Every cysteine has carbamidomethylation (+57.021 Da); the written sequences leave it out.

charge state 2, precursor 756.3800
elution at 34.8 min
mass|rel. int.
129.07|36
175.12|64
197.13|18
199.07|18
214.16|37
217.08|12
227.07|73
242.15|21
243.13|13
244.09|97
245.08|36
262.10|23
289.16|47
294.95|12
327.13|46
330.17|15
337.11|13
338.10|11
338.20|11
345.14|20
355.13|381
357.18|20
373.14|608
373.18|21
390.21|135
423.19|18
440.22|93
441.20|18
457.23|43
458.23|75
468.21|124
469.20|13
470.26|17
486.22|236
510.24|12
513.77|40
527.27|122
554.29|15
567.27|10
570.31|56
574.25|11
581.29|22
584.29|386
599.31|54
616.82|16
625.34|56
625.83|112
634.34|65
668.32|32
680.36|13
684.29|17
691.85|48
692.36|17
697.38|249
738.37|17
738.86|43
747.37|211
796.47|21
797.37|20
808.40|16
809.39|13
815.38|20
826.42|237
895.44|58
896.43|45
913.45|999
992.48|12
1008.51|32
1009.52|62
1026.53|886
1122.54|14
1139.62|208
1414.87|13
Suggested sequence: EDQILSELGHTNR
Probability correct: 0.99
Modified residues: none; Chemical formula: C62H102N20O24; Monoisotopic mass: 1510.7376 Da; Matched intensity: 92%; Bond coverage: 12 of 12; Protein match: LIM/homeobox protein Lhx4 (LHX4, Q969G2); Protein positions: 260-272; Organism: Homo sapiens; Observed mass: 1510.745 Da
Ions assigned: 175.12 y1+ +R, 289.16 y2+ +N, 390.21 y3+ +T, 527.27 y4+ +H, 584.29 y5+ +G, 697.38 y6+ +L, 826.42 y7+ +E, 913.45 y8+ +S, 457.23 y8++, 1026.53 y9+ +L, 513.77 y9++, 1139.62 y10+ +I, 570.31 y10++, 634.34 y11++ +Q, 691.85 y12++ +D, 245.08 b2+ +ED, 373.14 b3+ +Q, 486.22 b4+ +I, 599.31 b5+ +L, 815.38 b7+ +SE, 1122.54 b10+ +LGH, 373.18 y3-NH3+, 510.24 y4-NH3+, 680.36 y6-NH3+, 808.40 y7-H2O+, 809.39 y7-NH3+, 895.44 y8-H2O+, 896.43 y8-NH3+, 1008.51 y9-H2O+, 1009.52 y9-NH3+, 625.34 y11-H2O++, 625.83 y11-NH3++, 227.07 b2-H2O+, 355.13 b3-H2O+, 468.21 b4-H2O+, 469.20 b4-NH3+, 581.29 b5-H2O+, 668.32 b6-H2O+, 797.37 b7-H2O+, 217.08 a2+, 345.14 a3+, 458.23 a4+, 747.37 precursor-H2O++, 214.16 int. QI-CO, 242.15 int. QI, 243.13 int. EL, 244.09 int. DQ, 330.17 int. LSE, 357.18 int. DQI, 470.26 int. DQIL

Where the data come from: organism=Homo sapiens. The proteins had been digested by trypsin. Dissociation method: HCD.